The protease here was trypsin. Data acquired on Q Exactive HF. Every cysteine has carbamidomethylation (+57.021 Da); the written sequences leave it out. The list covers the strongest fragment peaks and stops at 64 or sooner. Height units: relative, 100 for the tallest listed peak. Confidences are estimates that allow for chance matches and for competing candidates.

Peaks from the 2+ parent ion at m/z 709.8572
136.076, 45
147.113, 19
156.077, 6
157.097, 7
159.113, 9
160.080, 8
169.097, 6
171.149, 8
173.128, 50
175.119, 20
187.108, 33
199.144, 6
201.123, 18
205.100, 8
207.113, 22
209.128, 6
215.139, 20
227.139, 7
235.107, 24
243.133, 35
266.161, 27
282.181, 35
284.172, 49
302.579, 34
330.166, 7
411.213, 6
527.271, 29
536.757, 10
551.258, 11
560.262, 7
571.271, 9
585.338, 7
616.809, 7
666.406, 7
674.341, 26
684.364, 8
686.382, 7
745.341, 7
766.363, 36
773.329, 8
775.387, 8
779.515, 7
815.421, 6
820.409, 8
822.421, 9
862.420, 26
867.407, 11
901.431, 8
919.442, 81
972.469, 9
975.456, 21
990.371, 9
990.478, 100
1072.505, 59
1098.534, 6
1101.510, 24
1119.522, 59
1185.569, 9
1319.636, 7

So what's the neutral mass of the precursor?
Using (m/z − 1.00728) × 2, the mass is 1417.700 Da.

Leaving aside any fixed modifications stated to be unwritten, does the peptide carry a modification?
No reportable modification.

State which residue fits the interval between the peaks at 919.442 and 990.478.
The spacing of 71.036 matches alanine (A), whose residue mass is 71.037.

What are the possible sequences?
1) VSIEAGSTFGWHK (confidence 0.99)

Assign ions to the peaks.
147.113 = y1, 284.172 = y2, 527.271 = y4, 674.341 = y5, 775.387 = y6, 862.420 = y7, 919.442 = y8, 990.478 = y9, 1119.522 = y10, 560.262 = y10++, 616.809 = y11++, 1319.636 = y12, 187.108 = b2, 266.161 = y2-H2O, 901.431 = y8-H2O, 972.469 = y9-H2O, 1101.510 = y10-H2O, 551.258 = y10-H2O++, 169.097 = b2-H2O, 282.181 = b3-H2O, 159.113 = a2, 173.128 = SI-CO internal, 201.123 = SI internal, 215.139 = IE-CO internal, 243.133 = IE internal, 330.166 = SIE internal

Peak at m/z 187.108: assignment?
m/z 187.108 represents b2, namely the first 2 residues (VS), charge 1+.